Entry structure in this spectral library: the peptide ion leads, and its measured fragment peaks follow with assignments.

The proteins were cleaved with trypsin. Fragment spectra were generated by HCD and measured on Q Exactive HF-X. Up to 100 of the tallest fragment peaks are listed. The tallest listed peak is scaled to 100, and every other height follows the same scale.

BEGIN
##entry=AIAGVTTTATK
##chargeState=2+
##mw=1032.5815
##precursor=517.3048
m=101.073 h=3 = int(AG-CO)
m=102.057 h=3
m=104.054 h=2
m=110.073 h=3
m=115.088 h=2
m=120.082 h=3
m=129.068 h=3 = int(AG)
m=129.104 h=12 = y1-H2O
m=130.088 h=3 = y1-NH3
m=136.077 h=7
m=141.104 h=2
m=145.063 h=3
m=147.115 h=6 = y1
m=157.099 h=2 = int(GV)
m=157.136 h=100 = a2
m=158.094 h=2
m=169.099 h=1
m=169.135 h=1
m=173.058 h=4
m=175.121 h=11
m=183.116 h=1 = int(VT-H2O)
m=185.094 h=2
m=185.131 h=44 = b2
m=186.090 h=2
m=197.131 h=3
m=200.142 h=1
m=201.126 h=1 = int(VT)
m=215.142 h=4
m=216.141 h=1
m=218.153 h=1
m=226.122 h=1
m=228.137 h=3 = int(AGV)
m=230.153 h=1 = y2-H2O
m=234.148 h=6
m=235.147 h=4
m=240.137 h=1 = int(GVT-H2O)
m=242.154 h=2 = int(IAG)
m=243.138 h=2
m=247.079 h=1
m=248.164 h=4 = y2
m=256.168 h=6 = b3
m=257.164 h=3
m=258.148 h=2 = int(GVT)
m=258.171 h=2
m=259.145 h=2
m=262.031 h=1
m=270.148 h=2
m=276.161 h=2
m=279.032 h=2
m=284.128 h=1
m=288.207 h=16
m=299.175 h=4
m=307.029 h=1
m=311.178 h=1
m=313.192 h=4 = b4
m=319.203 h=4 = y3
m=329.186 h=2 = int(AGVT)
m=330.183 h=3
m=349.176 h=1
m=357.184 h=2
m=374.167 h=2
m=384.267 h=2
m=388.279 h=2
m=395.210 h=3
m=395.723 h=2
m=420.250 h=6 = y4
m=446.231 h=3
m=495.264 h=2
m=499.321 h=9
m=500.290 h=7
m=513.269 h=2
m=521.299 h=8 = y5
m=531.288 h=2
m=566.301 h=2
m=567.256 h=3
m=584.312 h=2
m=598.335 h=2
m=599.347 h=1
m=604.342 h=2 = y6-H2O
m=622.349 h=26 = y6
m=681.273 h=3
m=685.363 h=1
m=703.386 h=1
m=709.380 h=2
m=713.365 h=2
m=721.417 h=6 = y7
m=726.405 h=1
m=760.428 h=2 = y8-H2O
m=770.326 h=1
m=771.324 h=2
m=778.441 h=27 = y8
m=791.392 h=3
m=805.451 h=2
m=813.460 h=1
m=831.468 h=4 = y9-H2O
m=832.484 h=1
m=849.479 h=69 = y9
m=860.439 h=1
m=861.442 h=1
m=905.532 h=1
END
Est. probability: 99%

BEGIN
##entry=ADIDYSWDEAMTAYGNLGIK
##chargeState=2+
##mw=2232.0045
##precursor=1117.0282
m=120.083 h=14
m=124.063 h=11
m=124.118 h=10
m=129.104 h=22 = y1-H2O
m=130.088 h=10 = y1-NH3
m=133.088 h=100
m=136.078 h=37 = immonium Y
m=147.115 h=41 = y1
m=159.093 h=17 = immonium W
m=175.121 h=15
m=177.114 h=25
m=187.074 h=23 = b2
m=201.126 h=12
m=229.121 h=31
m=244.096 h=11
m=245.080 h=10
m=251.105 h=16
m=260.200 h=18 = y2
m=279.101 h=20
m=286.141 h=15
m=288.204 h=17
m=300.161 h=17 = b3
m=300.919 h=46
m=300.967 h=19
m=305.117 h=11
m=310.182 h=11
m=316.118 h=20 = int(DEA)
m=317.224 h=44 = y3
m=331.237 h=15
m=344.151 h=14 = int(DID)
m=350.137 h=11
m=366.133 h=16 = int(DYS)
m=369.183 h=11
m=387.146 h=22
m=415.188 h=64 = b4
m=417.959 h=17
m=430.309 h=30 = y4
m=458.196 h=15
m=465.168 h=25
m=532.252 h=11
m=533.240 h=11
m=534.195 h=14
m=550.259 h=24 = a5
m=552.209 h=18
m=559.332 h=12
m=561.241 h=12
m=578.252 h=36 = b5
m=601.376 h=63 = y6
m=647.272 h=12 = b6-H2O
m=665.290 h=19 = b6
m=674.360 h=15
m=701.281 h=10
m=764.442 h=68 = y7
m=775.055 h=11
m=817.480 h=10
m=818.486 h=13
m=835.477 h=52 = y8
m=863.445 h=15
m=864.447 h=25
m=865.464 h=18
m=921.477 h=10
m=923.493 h=13
m=936.528 h=68 = y9
m=946.517 h=12
m=964.507 h=10
m=994.542 h=12
m=1022.560 h=13
m=1041.522 h=13
m=1059.589 h=16
m=1067.567 h=67 = y10
m=1098.582 h=16
m=1099.063 h=11
m=1099.576 h=28
m=1107.576 h=14
m=1108.072 h=23
m=1136.593 h=13
m=1137.587 h=13
m=1138.616 h=47 = y11
m=1139.603 h=21
m=1161.612 h=12
m=1238.658 h=12
m=1264.658 h=13
m=1265.642 h=15
m=1266.170 h=14
m=1267.648 h=42 = y12
m=1290.712 h=14
m=1338.699 h=13
m=1382.680 h=63 = y13
m=1385.683 h=11
m=1400.727 h=16
m=1418.787 h=12
m=1435.750 h=10
m=1461.817 h=17
m=1462.824 h=28
m=1501.771 h=12
m=1557.806 h=12
m=1558.801 h=16
m=1568.758 h=40 = y14
m=1655.796 h=41 = y15
m=1729.891 h=14
END
Est. probability: 99%